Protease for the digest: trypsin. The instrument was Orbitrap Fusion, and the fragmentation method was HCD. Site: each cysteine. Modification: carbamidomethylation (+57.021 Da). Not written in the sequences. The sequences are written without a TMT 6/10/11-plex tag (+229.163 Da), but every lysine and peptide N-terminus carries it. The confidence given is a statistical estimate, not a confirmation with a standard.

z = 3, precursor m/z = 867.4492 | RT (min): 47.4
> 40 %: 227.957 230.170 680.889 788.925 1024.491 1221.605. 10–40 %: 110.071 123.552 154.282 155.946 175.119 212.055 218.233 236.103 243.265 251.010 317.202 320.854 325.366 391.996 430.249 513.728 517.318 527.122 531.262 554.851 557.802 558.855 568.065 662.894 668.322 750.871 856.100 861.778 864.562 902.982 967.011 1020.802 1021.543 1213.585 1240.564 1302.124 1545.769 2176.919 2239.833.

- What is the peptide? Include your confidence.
  SISLKEEDTDVEQHQNNR
ID confidence: 99%
Not ruled out: none close

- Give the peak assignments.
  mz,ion
175.119,y1
531.262,y4
668.322,y5
1024.491,y8
1240.564,y10
317.202,b1
517.318,b3
558.855,b6 2+
680.889,b8 2+
788.925,b10 2+
902.982,b12 2+
967.011,b13 2+
861.778,precursor-NH3 3+
110.071,imm H
230.170,tag ion

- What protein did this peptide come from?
  LD30155p (lost, Q9VN21), residues 277 to 294.

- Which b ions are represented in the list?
  b1, b3, b6, b8, b10, b12 and b13.

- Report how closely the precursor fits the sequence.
  Referenced to the computed m/z of 867.4487, the error is +0.5 ppm.